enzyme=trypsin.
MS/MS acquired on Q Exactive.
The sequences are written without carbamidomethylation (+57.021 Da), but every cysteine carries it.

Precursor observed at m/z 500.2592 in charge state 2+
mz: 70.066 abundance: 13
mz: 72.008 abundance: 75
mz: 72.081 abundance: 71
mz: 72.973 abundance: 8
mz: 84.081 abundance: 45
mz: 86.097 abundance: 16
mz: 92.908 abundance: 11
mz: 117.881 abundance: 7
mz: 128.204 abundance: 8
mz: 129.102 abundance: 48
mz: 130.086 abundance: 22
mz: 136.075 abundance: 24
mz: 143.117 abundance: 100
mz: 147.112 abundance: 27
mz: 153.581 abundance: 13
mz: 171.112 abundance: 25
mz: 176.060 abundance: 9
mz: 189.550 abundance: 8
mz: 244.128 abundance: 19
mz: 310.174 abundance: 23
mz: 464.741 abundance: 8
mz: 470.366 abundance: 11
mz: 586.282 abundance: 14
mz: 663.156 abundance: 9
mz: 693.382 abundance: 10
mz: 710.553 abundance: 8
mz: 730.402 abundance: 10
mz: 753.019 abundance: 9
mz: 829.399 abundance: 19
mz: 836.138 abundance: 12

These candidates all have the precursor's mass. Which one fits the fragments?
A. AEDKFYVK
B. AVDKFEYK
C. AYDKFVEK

(B)
b and y ions that find a matching peak: 2 for A, 6 for B and 2 for C.

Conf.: 0.99
Identified fragments: 147.112 y1+, 310.174 y2+, 586.282 y4+, 829.399 y6+, 464.741 y7++, 171.112 b2+, 129.102 y1-H2O+, 130.086 y1-NH3+, 143.117 a2+, 244.128 int DK, 72.081 V immonium, 84.081 K-NH3 immonium, 136.075 Y immonium